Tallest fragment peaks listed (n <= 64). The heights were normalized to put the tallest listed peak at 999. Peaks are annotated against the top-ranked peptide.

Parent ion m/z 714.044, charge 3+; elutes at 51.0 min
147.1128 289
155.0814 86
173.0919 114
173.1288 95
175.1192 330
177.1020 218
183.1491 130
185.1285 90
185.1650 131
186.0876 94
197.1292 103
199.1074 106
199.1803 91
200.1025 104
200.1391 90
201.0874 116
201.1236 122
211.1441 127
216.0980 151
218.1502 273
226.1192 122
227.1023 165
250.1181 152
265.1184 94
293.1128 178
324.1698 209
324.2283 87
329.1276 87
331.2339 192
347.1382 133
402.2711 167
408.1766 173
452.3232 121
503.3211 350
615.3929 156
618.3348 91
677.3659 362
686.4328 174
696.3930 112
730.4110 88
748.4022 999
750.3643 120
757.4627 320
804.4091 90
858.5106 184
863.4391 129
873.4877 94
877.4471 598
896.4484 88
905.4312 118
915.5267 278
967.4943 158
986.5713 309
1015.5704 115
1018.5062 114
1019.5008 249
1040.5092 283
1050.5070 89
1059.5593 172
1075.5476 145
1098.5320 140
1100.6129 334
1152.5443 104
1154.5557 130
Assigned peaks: 147.1128 -> y1+, 218.1502 -> y2+, 331.2339 -> y3+, 677.3659 -> y6+, 748.4022 -> y7+, 877.4471 -> y8+, 1040.5092 -> y9+, 1154.5557 -> y10+, 452.3232 -> b4+, 615.3929 -> b5+, 757.4627 -> b7+, 858.5106 -> b8+, 915.5267 -> b9+, 986.5713 -> b10+, 1100.6129 -> b11+, 200.1391 -> y2-H2O+, 201.1236 -> y2-NH3+, 896.4484 -> b17-H2O++, 155.0814 -> internal-AT-H2O, 173.0919 -> internal-AT, 183.1491 -> internal-PL-CO, 185.1285 -> internal-LA, 186.0876 -> internal-AN, 201.0874 -> internal-EA, 211.1441 -> internal-PL, 216.0980 -> internal-TN, 265.1184 -> internal-YE-CO, 293.1128 -> internal-YE, 324.2283 -> internal-PLL, 329.1276 -> internal-MTN-H2O, 347.1382 -> internal-MTN
Sequences that fit:
  KPLLYAATGANYEAMTNLAK [0.99]
Chemical formula: C96H154N24O29S | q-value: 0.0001 | Source protein: Corrinoid/iron-sulfur protein large subunit (acsC_1, A0A1J5NYK7) | Species: Neomoorella thermoacetica | Precursor neutral mass: 2139.110 Da

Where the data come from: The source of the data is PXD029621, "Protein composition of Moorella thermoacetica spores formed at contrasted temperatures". Species: Moorella thermoacetica ATCC 39073. Sample conditions: strain: ATCC 39073; material: spores; treatment: sporulation at 55 °C; medium: meat liver agar; extract: total spore protein extract. Proteins were subjected to digestion with trypsin. Spectra were recorded on Exactive Plus using HCD fragmentation.